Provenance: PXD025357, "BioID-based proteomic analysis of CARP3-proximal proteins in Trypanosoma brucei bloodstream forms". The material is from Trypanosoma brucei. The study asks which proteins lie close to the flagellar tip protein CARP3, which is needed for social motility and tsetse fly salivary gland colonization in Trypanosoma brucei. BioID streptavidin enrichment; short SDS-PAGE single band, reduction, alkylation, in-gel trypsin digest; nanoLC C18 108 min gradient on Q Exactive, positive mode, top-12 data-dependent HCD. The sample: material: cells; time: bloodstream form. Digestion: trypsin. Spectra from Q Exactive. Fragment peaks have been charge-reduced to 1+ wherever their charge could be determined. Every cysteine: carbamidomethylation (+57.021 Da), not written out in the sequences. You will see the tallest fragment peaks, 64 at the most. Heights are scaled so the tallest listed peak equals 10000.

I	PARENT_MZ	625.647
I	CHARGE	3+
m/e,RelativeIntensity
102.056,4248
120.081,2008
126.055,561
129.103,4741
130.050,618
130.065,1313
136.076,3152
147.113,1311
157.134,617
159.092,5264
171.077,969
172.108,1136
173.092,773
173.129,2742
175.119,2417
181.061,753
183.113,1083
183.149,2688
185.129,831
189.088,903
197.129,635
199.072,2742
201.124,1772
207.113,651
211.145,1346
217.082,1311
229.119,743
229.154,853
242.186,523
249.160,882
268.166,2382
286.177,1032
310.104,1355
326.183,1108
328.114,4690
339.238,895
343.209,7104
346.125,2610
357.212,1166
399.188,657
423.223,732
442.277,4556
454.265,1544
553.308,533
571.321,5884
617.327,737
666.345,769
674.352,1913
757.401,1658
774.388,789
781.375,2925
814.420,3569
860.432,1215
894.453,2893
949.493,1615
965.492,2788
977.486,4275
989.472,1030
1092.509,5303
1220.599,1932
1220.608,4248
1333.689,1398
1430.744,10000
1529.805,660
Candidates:
1. ESEVPLKDYGWEVPAR - confident, 99%
Modified residues: none; Molecular formula: C85H127N21O27; Monoisotopic mass: 1873.9210 Da; Bonds covered: 13 of 15; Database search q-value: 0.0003; Protein: 1-alkyl-2-acetylglycerophosphocholine esterase (Tb09.211.3650, Q38DE4); Position in protein: 225-240; Taxon: Trypanosoma brucei; Order taken from the database: E1-S2, P14-A15
Interpreted peaks:
- 1430.744: y12
- 343.209: y3
- 571.321: y5
- 1092.509: y9
- 159.092: immonium W
- 328.114: b3-H2O
- 442.277: y4
- 977.486: y8
- 102.056: a1
- 1220.608: y10
- 814.420: y7
- 136.076: immonium Y
- 199.072: b2-H2O
- 183.149: internal PL-CO
- 346.125: b3
- 175.119: y1
- 268.166: internal VPA
- 674.352: internal PLKDYG
- 201.124: internal EV-CO
- 757.401: y6
- 454.265: internal PLKD
- 1333.689: y11
- 211.145: internal PL
- 217.082: b2
- 357.212: internal LKD
- 172.108: y3++
- 326.183: y3-NH3
- 189.088: a2
- 339.238: internal PLK
- 229.119: internal EV
- 617.327: internal PLKDY
- 1529.805: y13
- 197.129: internal VP
- 553.308: y5-H2O
- 242.186: internal LK